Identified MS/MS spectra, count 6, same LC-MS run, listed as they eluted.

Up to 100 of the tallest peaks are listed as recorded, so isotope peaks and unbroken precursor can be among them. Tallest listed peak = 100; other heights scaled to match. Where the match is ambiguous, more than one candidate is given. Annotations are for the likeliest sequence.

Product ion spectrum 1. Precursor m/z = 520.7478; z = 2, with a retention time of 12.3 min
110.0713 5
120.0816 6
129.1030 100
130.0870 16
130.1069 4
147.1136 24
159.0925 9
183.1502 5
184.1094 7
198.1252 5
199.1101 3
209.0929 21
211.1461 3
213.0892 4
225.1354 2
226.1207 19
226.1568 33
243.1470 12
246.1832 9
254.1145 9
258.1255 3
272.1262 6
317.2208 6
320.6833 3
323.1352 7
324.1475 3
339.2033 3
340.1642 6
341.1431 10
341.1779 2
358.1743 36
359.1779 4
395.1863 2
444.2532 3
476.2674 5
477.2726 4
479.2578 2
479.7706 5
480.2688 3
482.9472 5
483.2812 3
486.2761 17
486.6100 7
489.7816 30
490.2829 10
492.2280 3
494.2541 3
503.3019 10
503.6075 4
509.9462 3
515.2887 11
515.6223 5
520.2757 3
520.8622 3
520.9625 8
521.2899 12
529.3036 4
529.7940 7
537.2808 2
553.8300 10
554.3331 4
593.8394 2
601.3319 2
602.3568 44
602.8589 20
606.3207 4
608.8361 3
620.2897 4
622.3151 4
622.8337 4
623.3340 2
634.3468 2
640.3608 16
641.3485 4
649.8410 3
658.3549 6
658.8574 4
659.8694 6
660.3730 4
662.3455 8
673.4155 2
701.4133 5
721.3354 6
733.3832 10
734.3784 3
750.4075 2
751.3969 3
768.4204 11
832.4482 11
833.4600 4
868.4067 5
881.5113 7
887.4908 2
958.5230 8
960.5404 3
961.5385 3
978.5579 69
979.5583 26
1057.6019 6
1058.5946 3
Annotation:
120.08 → imm(F)
492.23 → y4
620.29 → y5
721.34 → y6
868.41 → y7
Matches:
1. ATFTQGMER (90%)
Further peaks fit a co-eluting peptide: NKDPKPLQHWAVK (3+, m/z 520.96): y1 147.11, b2 243.15, y2 246.18, y3 317.22, b3 358.17, y4 503.30, y5 640.36, y6 768.42, y7 881.51, y8 978.56

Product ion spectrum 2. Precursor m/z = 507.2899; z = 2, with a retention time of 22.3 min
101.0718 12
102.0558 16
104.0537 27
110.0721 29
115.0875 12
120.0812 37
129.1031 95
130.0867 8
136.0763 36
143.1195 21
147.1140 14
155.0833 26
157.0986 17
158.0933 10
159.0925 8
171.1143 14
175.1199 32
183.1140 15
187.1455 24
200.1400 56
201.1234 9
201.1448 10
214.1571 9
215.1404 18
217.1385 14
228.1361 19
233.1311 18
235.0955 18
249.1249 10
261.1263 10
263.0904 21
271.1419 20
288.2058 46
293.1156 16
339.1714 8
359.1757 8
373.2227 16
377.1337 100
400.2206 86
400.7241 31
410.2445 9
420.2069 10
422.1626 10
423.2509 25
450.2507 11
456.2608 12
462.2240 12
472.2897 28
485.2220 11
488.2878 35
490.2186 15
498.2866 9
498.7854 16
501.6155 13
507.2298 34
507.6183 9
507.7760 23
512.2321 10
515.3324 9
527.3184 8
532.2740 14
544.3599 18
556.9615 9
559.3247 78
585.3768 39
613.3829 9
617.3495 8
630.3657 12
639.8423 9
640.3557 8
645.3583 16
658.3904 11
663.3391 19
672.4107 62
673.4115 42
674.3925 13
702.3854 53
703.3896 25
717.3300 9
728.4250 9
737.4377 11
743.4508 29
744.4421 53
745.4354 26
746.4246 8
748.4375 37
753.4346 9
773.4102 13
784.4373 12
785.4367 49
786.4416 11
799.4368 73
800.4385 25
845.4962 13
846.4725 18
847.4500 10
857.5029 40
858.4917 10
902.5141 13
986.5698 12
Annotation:
102.06 → imm(E)
158.09 → y1-NH3
175.12 → y1
187.15 → a2
215.14 → b2
288.21 → y2
400.22 → y7²⁺
400.72 → y7²⁺ isotope
498.29 → precursor-H2O²⁺
532.27 → y4
645.36 → y5
702.39 → y6
703.39 → y6 isotope
799.44 → y7
800.44 → y7 isotope
Matches:
1. LTPGLEDLR (99%)
Further peaks fit a co-eluting peptide: KIYEEIAEQLRK (3+, m/z 507.29): y1 147.11, y4 544.36, b5 663.34, y6 744.44, y8 986.57

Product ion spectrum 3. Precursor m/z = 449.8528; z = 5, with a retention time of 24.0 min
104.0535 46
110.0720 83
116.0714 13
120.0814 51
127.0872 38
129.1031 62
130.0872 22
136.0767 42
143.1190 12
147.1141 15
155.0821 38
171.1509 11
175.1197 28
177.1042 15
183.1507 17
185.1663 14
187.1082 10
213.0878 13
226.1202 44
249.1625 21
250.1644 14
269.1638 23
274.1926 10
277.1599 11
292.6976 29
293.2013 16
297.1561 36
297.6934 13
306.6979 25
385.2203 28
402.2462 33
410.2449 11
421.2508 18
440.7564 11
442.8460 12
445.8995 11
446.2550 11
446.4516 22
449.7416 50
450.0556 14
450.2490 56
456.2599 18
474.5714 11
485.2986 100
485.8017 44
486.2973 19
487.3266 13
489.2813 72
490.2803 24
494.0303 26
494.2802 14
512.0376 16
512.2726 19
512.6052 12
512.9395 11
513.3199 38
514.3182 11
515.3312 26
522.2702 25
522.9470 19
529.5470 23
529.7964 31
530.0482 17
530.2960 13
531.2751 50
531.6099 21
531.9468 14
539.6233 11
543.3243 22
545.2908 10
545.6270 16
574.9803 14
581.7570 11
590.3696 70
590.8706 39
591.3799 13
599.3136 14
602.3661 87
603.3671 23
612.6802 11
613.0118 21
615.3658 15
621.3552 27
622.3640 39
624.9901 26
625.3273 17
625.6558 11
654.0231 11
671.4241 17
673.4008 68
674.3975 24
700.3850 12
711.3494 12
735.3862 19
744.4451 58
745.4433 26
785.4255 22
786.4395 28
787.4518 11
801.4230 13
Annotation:
110.07 → imm(H)
127.09 → b2-NH3²⁺
129.10 → y1-H2O
130.09 → y1-NH3
136.08 → imm(Y)
147.11 → y1
297.69 → b5-H2O²⁺
306.70 → b5²⁺
385.22 → b3
446.26 → precursor-H2O⁵⁺
446.45 → precursor-NH3⁵⁺
474.57 → y13³⁺
487.33 → y5
512.27 → y14³⁺
512.61 → y14³⁺ isotope
512.94 → y14³⁺ 2nd isotope
513.32 → b4
514.32 → b4 isotope
545.29 → y15³⁺
545.63 → y15³⁺ isotope
599.31 → y11²⁺
624.99 → b17³⁺
625.33 → b17³⁺ isotope
625.66 → b17³⁺ 2nd isotope
700.39 → b19³⁺
711.35 → y13²⁺
Matches:
1. RIDKVVLSHGHYDHTGGLLK (90%)

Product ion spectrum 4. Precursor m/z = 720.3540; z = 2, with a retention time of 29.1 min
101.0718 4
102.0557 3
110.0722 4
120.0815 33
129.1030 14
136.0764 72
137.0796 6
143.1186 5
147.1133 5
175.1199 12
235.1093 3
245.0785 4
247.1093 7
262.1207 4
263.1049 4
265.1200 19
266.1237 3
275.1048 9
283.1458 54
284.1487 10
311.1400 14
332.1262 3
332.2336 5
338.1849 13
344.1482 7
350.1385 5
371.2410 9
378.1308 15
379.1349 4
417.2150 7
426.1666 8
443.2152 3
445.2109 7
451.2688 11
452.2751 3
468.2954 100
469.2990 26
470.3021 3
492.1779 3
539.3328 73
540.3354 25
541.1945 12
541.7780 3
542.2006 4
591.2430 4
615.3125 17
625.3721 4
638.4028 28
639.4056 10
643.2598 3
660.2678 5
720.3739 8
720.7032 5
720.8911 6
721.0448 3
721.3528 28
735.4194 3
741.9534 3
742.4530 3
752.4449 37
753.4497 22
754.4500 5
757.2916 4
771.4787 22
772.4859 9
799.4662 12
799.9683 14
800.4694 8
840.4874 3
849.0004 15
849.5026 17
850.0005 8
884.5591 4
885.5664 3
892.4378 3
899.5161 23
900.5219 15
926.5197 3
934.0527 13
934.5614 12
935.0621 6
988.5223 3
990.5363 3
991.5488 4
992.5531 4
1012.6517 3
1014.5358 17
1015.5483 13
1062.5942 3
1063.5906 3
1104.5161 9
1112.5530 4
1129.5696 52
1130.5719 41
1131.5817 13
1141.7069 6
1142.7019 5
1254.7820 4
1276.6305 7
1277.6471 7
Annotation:
120.08 → imm(F)
136.08 → imm(Y)
137.08 → imm(Y) isotope
175.12 → y1
235.11 → int(FD-CO)
262.12 → int(FN)
263.10 → int(FD)
283.15 → a2
284.15 → a2 isotope
311.14 → b2
371.24 → y3
378.13 → int(FDD)
379.13 → int(FDD) isotope
426.17 → b3
451.27 → y4-NH3
452.28 → y4-NH3 isotope
468.30 → y4
469.30 → y4 isotope
470.30 → y4 2nd isotope
492.18 → int(DDFN)
539.33 → y5
540.34 → y5 isotope
541.19 → b4
542.20 → b4 isotope
638.40 → y6
639.41 → y6 isotope
735.42 → y7-NH3
752.44 → y7
753.45 → y7 isotope
754.45 → y7 2nd isotope
899.52 → y8
900.52 → y8 isotope
1014.54 → y9
1112.55 → y10-NH3
1129.57 → y10
1130.57 → y10 isotope
1131.58 → y10 2nd isotope
1276.63 → y11
Matches:
1. YFDDFNVAPPVR (99%)
Further peaks fit a co-eluting peptide: EYGLVDEVIEKIPVKDGKK (3+, m/z 720.41): y1 147.11, y3 332.23, b3 350.14, y7 771.48, y8 884.56, y9 1012.65, y10 1141.71, y11 1254.78

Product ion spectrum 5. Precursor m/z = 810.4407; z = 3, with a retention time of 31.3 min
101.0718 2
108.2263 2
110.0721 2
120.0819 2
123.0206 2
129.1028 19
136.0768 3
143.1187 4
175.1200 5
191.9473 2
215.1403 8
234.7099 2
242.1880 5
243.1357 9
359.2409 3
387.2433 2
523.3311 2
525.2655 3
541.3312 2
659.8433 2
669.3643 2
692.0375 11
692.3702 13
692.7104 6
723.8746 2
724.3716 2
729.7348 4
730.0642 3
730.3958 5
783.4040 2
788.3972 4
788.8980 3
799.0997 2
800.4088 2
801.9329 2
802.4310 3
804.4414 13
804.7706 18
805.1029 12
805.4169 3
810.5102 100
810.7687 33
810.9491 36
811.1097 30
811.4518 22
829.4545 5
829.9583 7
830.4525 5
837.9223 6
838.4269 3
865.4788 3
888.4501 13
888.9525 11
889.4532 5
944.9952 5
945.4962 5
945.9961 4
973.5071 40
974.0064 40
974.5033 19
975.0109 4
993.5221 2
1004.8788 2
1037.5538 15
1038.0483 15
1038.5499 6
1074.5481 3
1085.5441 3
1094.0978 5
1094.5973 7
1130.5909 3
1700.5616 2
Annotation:
101.07 → imm(Q)
175.12 → y1
215.14 → a2
242.19 → int(LK)
243.14 → b2
359.24 → y3
523.33 → b5-H2O
659.84 → y11²⁺
692.04 → y18³⁺
692.37 → y18³⁺ isotope
692.71 → y18³⁺ 2nd isotope
723.87 → y12²⁺
724.37 → y12²⁺ isotope
729.73 → y19³⁺
730.06 → y19³⁺ isotope
730.40 → y19³⁺ 2nd isotope
788.40 → y13²⁺
788.90 → y13²⁺ isotope
804.44 → precursor-H2O³⁺
804.77 → precursor-H2O³⁺ isotope
805.10 → precursor-H2O³⁺ 2nd isotope
837.92 → y14²⁺
838.43 → y14²⁺ isotope
888.45 → y15²⁺
888.95 → y15²⁺ isotope
889.45 → y15²⁺ 2nd isotope
945.00 → y16²⁺
945.50 → y16²⁺ isotope
946.00 → y16²⁺ 2nd isotope
973.51 → y17²⁺
974.01 → y17²⁺ isotope
974.50 → y17²⁺ 2nd isotope
975.01 → y17²⁺ 3rd isotope
1037.55 → y18²⁺
1038.05 → y18²⁺ isotope
1038.55 → y18²⁺ 2nd isotope
1094.10 → y19²⁺
1094.60 → y19²⁺ isotope
Matches:
1. EILKGLTVEQAQAMTRWDLAR (99%)

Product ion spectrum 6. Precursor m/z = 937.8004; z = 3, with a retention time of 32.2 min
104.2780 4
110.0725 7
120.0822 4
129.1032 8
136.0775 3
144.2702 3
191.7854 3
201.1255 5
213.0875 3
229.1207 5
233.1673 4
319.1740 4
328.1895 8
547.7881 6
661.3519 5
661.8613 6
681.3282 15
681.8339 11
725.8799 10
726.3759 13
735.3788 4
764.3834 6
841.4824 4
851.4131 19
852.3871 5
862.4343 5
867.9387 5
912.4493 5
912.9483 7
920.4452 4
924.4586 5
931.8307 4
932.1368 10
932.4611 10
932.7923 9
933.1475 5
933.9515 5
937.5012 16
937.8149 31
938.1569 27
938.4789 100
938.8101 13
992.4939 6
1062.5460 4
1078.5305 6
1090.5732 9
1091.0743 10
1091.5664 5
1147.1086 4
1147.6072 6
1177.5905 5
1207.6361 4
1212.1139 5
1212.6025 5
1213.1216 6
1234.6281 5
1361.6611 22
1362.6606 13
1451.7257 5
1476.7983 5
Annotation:
110.07 → imm(H)
201.13 → a2
229.12 → b2
319.17 → y3
328.19 → b3
547.79 → b9²⁺
661.35 → b11²⁺
681.33 → y13²⁺
681.83 → y13²⁺ isotope
725.88 → b12²⁺
726.38 → b12²⁺ isotope
764.38 → y7
851.41 → y8
924.46 → b16²⁺
932.14 → precursor-NH3³⁺
1078.53 → y10
1207.64 → b10
1361.66 → y13
1362.66 → y13 isotope
Matches:
1. IDVMKELQHLNEPGENISNMTVSGR (90%)

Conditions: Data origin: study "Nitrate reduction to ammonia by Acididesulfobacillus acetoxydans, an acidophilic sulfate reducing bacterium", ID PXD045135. The sample was obtained from Acididesulfobacillus acetoxydans. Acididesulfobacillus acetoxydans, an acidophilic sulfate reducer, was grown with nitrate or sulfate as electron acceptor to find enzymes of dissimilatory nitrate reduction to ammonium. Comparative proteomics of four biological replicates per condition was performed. Cleaved with trypsin. Spectra from Orbitrap Exploris 480, fragmentation method HCD.